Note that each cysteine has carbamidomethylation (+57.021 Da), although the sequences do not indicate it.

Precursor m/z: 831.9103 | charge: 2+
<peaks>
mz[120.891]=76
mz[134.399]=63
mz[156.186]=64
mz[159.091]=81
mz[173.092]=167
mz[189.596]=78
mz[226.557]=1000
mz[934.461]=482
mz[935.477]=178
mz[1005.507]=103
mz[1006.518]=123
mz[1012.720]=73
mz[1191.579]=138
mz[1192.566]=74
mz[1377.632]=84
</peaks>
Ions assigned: 934.461 y8, 1005.507 y9 +A, 1191.579 y10 +W, 1377.632 y12 +GE, 173.092 b2 +TA, 159.091 immonium W, 1006.518 y9 isotope
Proposed peptide: TAIGEWAPNGEVQYK - 90%
Modifications: none; Chemical formula: C75H111N19O24; Calculated mass: 1661.8049 Da; Bonds covered: 5 of 14; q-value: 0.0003; From protein: Isomerase YbhE (FOMPIDRAFT_1118290, S8EC37); Protein positions: 171-185; Precursor neutral mass: 1661.806 Da; Order not fixed by the main ion series: T1-A2, G4-E5, P8-K15

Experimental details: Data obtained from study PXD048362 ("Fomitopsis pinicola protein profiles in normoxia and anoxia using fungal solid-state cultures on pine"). The sample was sourced from Fomitopsis pinicola. The peptides come from proteins digested with trypsin. Acquisition instrument: Orbitrap Exploris 480.